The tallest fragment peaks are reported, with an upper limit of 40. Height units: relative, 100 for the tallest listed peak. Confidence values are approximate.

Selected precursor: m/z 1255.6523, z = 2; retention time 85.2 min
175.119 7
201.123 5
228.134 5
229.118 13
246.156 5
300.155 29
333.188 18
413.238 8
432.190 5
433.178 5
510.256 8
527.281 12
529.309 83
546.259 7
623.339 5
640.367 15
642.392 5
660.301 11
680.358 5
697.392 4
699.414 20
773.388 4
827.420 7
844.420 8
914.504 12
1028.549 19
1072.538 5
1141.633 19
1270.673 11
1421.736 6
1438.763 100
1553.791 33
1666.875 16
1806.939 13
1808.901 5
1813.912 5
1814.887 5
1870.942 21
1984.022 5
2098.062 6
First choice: DLAINLGM(ox)LDPAELNSQGLPVSAR
Reliability: secure
Alternative assignments: none
Monoisotopic mass: 2509.2846 Da
Precursor mass error: +2.2 ppm
Intensity explained: 93%
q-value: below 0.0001
Source protein: 1-Cys peroxiredoxin (100117827, A0A7M7H1T5)
Position in protein: 105-128
Taxon: Nasonia vitripennis
Order not shown by the fragments: D1-L2, P11-A12, S16-Q17, P20-V21
Peaks accounted for:
175.119 7 y1
201.123 5 a2
228.134 5 int IN
229.118 13 b2
246.156 5 y2
300.155 29 b3
333.188 18 y3
413.238 8 b4
432.190 5 int NLGM(ox)
433.178 5 int GM(ox)LD
510.256 8 b5-NH3
527.281 12 b5
529.309 83 y5
546.259 7 n/a
623.339 5 b6-NH3
640.367 15 b6
642.392 5 y6
660.301 11 n/a
680.358 5 b7-NH3
697.392 4 b7
699.414 20 y7
773.388 4 n/a
827.420 7 n/a
844.420 8 b8
914.504 12 y9
1028.549 19 y10
1072.538 5 b10
1141.633 19 y11
1270.673 11 y12
1421.736 6 y14-NH3
1438.763 100 y14
1553.791 33 y15
1666.875 16 y16
1806.939 13 y18-CH4SO
1808.901 5 n/a
1813.912 5 y17
1814.887 5 n/a
1870.942 21 y18
1984.022 5 y19
2098.062 6 y20

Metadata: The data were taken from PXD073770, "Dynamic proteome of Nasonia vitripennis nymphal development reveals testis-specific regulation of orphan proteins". The sample material stems from Nasonia vitripennis. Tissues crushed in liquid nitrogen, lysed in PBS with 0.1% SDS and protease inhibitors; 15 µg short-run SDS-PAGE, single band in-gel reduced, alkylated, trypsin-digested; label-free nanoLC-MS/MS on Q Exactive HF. Digestion was done with trypsin. MS instrument: Q Exactive HF.